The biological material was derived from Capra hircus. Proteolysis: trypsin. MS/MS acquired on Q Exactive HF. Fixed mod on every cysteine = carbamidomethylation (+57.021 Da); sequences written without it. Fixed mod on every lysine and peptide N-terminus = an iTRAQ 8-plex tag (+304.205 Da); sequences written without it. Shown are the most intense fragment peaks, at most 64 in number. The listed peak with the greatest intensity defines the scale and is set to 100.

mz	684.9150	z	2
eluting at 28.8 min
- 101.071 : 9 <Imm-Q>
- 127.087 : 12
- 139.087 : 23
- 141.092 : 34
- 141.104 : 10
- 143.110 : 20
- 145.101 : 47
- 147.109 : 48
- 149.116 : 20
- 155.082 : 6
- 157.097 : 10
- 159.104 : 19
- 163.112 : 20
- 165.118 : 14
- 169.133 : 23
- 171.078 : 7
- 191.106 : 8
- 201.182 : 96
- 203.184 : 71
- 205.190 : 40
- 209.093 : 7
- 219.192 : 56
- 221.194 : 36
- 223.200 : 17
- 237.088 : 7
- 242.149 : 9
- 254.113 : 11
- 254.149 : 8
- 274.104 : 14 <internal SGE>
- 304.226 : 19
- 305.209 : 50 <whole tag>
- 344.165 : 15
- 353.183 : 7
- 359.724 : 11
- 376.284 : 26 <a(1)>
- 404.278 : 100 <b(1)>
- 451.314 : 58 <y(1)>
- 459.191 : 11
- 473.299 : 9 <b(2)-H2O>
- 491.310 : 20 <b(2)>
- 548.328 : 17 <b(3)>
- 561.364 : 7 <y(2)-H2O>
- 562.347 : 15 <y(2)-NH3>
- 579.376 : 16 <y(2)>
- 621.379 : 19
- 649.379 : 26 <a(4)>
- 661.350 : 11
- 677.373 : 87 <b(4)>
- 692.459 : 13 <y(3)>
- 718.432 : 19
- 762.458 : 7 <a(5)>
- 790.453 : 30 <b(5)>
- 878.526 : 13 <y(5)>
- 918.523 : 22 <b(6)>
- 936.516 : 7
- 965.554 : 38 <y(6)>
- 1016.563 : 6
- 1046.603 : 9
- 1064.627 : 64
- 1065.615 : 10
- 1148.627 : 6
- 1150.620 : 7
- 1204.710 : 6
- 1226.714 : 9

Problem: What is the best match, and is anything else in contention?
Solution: VSGEIQK, confident

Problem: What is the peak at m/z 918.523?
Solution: m/z 918.523 is identified as b(6), representing the first 6 residues (VSGEIQ), charge 1+.

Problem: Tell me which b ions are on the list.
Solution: b1, b2, b3, b4, b5 and b6.